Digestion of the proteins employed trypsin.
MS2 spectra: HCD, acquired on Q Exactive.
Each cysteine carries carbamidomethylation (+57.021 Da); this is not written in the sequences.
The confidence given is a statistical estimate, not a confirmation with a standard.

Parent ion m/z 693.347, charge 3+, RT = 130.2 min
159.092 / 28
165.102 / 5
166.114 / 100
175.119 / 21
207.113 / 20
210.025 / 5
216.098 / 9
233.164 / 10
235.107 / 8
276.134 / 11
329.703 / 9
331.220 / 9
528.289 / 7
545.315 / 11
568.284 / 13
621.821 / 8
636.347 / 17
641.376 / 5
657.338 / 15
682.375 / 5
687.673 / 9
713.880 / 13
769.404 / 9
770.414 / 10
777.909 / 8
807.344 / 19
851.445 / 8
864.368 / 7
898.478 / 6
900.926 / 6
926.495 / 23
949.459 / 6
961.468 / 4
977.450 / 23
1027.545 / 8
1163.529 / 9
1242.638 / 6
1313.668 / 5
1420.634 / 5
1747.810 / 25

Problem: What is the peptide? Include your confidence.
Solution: LFDRCDGLWQELVDRR - confident

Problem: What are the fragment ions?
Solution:
y1: 175.12
y2: 331.22
y2++: 166.11
y4: 545.32
y5++: 329.70
y10++: 636.35
y13+++: 568.28
b6: 807.34
b7: 864.37
b8: 977.45
b9: 1163.53
b11: 1420.63
b14: 1747.81
y4-NH3: 528.29
y5-NH3: 641.38
y6-NH3: 770.41
y7-NH3: 898.48
y14-NH3++: 900.93
a2: 233.16
a8: 949.46
precursor-NH3+++: 687.67
immonium W: 159.09